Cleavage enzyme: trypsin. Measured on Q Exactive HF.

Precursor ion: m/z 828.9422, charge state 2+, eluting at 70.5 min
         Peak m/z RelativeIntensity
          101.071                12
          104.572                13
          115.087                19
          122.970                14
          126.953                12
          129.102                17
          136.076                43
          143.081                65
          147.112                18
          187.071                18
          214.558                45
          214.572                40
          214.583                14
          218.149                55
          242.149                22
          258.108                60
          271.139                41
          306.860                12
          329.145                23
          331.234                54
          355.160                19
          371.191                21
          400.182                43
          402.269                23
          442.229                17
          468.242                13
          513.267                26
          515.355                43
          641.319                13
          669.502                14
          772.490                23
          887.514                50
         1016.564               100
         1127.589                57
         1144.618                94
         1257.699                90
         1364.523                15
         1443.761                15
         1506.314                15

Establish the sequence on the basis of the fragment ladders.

Given a precursor m/z of 828.9422 and a charge of 2+, the neutral mass equals 1655.870 Da.

y series, read from the C-terminus, starting from water plus a proton (19.018):
y1 147.112: +128.094 = K
y2 218.149: +71.037 = A
y3 331.234: +113.085 = L/I
y4 402.269: +71.035 = A
y5 515.355: +113.086 = L/I
y ion 772.490: +257.135 = a gap consistent with A + W, or E + K, or R + T
y ion 887.514: +115.024 = D
y ion 1016.564: +129.050 = E
y ion 1144.618: +128.054 = Q
y ion 1257.699: +113.081 = L/I
y ion 1443.761: +186.062 = a gap consistent with W, or A + D, or E + G
What is left from the last y ion to MH+: 213.12 = a gap consistent with G + R, or N + V

b series (read from the N-terminus; start 1.007, a proton):
b2 143.081: +142.074 = possibly A + A
b ion 271.139: +128.058 = a gap consistent with Q, or A + G
b ion 400.182: +129.043 = E
b ion 513.267: +113.085 = L/I
b ion 641.319: +128.052 = Q

The complement of y 1443.761 lies 71.04 from b 143.081: A
The complement of y 1443.761 lies 57.02 from b 271.139: G

These singly charged ions give only part of the sequence: [gap 142.074]AGELQED[gap 257.135]LALAK. L = Leu or Ile.

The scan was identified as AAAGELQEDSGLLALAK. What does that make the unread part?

Gap 142.074 -> AA (142.074)
Gap 257.135 -> SGL (257.138)
The peptide's calculated mass is 1655.873 Da.

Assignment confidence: very high
Marked peaks:
1016.564 y10
1144.618 y11
1257.699 y12
143.081 b2
258.108 QE internal
1127.589 y11-NH3
218.149 y2
331.234 y3
887.514 y9
400.182 b5
515.355 y5
271.139 b4
513.267 b6
402.269 y4
329.145 AAGE internal
772.490 y8
242.149 LQ internal
371.191 ELQ internal
115.087 a2
147.112 y1
187.071 GE internal
129.102 y1-H2O
1443.761 y14
641.319 b7
101.071 Imm-Q